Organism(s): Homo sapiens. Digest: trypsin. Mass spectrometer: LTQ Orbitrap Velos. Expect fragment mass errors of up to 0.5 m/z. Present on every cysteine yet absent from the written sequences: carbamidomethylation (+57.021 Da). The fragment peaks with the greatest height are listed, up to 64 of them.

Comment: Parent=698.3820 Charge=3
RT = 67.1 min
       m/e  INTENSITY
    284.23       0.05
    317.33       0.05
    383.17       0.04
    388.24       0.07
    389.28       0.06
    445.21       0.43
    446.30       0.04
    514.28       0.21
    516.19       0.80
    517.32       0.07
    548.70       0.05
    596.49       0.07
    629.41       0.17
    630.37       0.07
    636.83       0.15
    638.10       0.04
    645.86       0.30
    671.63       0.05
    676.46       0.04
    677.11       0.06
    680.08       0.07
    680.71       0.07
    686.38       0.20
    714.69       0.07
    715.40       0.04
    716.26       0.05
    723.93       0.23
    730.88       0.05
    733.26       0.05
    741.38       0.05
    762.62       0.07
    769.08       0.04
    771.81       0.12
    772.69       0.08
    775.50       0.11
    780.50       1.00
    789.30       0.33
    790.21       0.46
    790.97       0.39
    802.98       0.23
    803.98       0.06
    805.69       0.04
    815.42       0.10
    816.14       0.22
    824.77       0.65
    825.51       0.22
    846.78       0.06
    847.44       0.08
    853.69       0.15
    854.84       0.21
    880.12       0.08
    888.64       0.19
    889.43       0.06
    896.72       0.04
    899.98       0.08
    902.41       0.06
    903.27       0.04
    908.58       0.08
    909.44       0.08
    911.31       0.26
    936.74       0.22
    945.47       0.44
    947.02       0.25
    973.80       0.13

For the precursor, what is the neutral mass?
2092.124 Da, i.e. (m/z − 1.00728) × 3.

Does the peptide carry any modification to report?
No reportable modification.

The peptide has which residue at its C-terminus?
K, lysine.

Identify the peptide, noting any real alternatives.
1. SLTVIPYKCEVSSLAGALGK - 99%

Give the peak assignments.
317.33 y3, 383.17 b4-H2O, 388.24 y4, 445.21 y5, 446.30 y5+i, 514.28 b5, 516.19 y6 or y11^2, 629.41 y7, 630.37 y7+i, 636.83 b11-H2O^2, 645.86 b11^2, 716.26 y8, 723.93 b13-H2O^2, 780.50 b14-H2O^2, 789.30 b14^2, 790.21 y15^2, 816.14 b15-H2O^2, 824.77 b15^2, 847.44 y16^2, 853.69 b16^2, 945.47 b18^2, 947.02 y18^2, 973.80 b19^2

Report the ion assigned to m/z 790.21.
m/z 790.21 = y15^2; the last 15 residues (PYKCEVSSLAGALGK), charge 2+.

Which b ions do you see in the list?
b5, b11, b14, b15, b16, b18 and b19.

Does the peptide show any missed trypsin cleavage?
Missed after K8; count 1.